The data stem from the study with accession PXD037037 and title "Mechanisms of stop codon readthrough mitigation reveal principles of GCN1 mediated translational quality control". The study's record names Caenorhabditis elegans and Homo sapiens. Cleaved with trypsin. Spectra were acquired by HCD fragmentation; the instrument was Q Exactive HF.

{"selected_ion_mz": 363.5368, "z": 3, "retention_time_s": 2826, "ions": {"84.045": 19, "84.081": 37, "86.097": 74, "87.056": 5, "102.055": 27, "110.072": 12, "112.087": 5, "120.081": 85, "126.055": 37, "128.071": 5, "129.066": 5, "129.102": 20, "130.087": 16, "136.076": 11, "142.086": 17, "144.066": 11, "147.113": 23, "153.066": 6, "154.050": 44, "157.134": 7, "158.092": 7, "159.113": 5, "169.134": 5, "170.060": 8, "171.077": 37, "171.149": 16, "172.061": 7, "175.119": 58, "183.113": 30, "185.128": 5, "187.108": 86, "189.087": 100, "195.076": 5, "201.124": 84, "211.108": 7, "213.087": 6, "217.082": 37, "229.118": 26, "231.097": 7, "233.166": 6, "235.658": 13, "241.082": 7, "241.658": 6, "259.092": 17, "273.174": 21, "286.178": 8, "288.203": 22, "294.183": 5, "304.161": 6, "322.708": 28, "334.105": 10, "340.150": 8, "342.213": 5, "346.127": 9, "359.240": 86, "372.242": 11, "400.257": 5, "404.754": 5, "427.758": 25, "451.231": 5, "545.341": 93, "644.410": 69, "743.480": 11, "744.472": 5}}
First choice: SEEVVK[Carboxymethyl]AIR, likely, 75%
Observed mass: 1087.589 Da
Fragment matches:
- 175.119: y1
- 288.203: y2
- 359.240: y3
- 545.341: y4
- 273.174: y4++
- 644.410: y5
- 322.708: y5++
- 743.480: y6
- 372.242: y6++
- 217.082: b2
- 346.127: b3
- 158.092: y1-NH3
- 342.213: y3-NH3
- 427.758: y7-H2O++
- 189.087: a2
- 157.134: int(AI-CO)
- 185.128: int(AI)
- 201.124: int(EV-CO)
- 211.108: int(EV-H2O)
- 229.118: int(EV)
- 231.097: int(EE-CO)
- 241.082: int(EE-H2O)
- 259.092: int(EE)
- 286.178: int(VK[Carboxymethyl])
- 84.045: imm E-H2O
- 86.097: imm L/I
- 102.055: imm E
- 112.087: imm R-NH3